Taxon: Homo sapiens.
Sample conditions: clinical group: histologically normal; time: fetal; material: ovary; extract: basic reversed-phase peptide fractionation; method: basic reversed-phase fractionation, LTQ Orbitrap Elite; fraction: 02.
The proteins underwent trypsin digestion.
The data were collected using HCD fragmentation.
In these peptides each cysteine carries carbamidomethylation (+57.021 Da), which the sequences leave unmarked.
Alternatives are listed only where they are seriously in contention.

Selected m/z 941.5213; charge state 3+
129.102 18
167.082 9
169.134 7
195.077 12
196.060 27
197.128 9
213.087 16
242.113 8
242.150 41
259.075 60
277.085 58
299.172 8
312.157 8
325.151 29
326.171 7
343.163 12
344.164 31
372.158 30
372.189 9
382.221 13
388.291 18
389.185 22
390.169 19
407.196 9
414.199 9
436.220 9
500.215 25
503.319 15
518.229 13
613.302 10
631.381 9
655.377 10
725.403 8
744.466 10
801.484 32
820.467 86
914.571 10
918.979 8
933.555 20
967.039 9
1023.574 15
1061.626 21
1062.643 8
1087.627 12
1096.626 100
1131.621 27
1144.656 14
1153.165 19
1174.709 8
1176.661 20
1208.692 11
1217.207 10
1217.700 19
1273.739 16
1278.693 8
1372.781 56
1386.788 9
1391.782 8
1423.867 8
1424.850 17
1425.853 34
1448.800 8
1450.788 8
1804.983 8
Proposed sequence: EM(ox)IQLPGARPILDPVDFLGLQDKIK, 0.99
Precursor error: +0.3 ppm
Explained intensity: 64%
Backbone bonds with an ion: 13 of 24
Fragment ions: y1-H2O 129.102, PV-CO internal 169.134, PV internal 197.128, b2-CH4SO 213.087, IQ internal 242.150, b2-H2O 259.075, b2 277.085, GLQ internal 299.172, DPV internal 312.157, b3-CH4SO 326.171, b3-H2O 372.158, QDK internal 372.189, PGAR internal 382.221, y3 388.291, M(ox)IQ internal 389.185, b3 390.169, GLQD internal 414.199, b4-H2O 500.215, y4 503.319, b4 518.229, b5-H2O 613.302, y5 631.381, y6 744.466, y7 801.484, y8 914.571, y9 1061.626, y20-H2O 2+ 1087.627, y20 2+ 1096.626, y21-NH3 2+ 1144.656, y21 2+ 1153.165, y10 1176.661, y22-NH3 2+ 1208.692, y22 2+ 1217.207, y22 2+ isotope 1217.700, y23 2+ 1273.739, y12 1372.781, b13 1450.788